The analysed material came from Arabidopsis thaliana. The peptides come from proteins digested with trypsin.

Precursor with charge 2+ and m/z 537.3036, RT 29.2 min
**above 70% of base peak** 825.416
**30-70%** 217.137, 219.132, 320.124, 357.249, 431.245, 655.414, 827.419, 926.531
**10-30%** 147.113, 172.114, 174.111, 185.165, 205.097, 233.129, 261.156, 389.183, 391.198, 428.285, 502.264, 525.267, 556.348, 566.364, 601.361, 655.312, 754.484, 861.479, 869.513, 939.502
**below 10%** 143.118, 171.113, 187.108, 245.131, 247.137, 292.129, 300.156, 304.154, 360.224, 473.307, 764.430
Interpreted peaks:
* 147.113 = y1 +K
* 357.249 = y3 +PL
* 428.285 = y4 +A
* 556.348 = y5 +Q
* 655.414 = y6 +V
* 754.484 = y7 +V
* 869.513 = y8 +D
* 926.531 = y9 +G
* 205.097 = b2 +FG
* 320.124 = b3 +D
* 292.129 = a3
Proposed sequence: FGDVVQAPLK
Estimated probability: 99%
Modifications: none | Chemical formula: C50H80N12O14 | Intensity explained: 30% | Backbone bonds with an ion: 8 of 9 | Observed mass: 1072.593 Da | Residues whose order the peaks leave open: P8-L9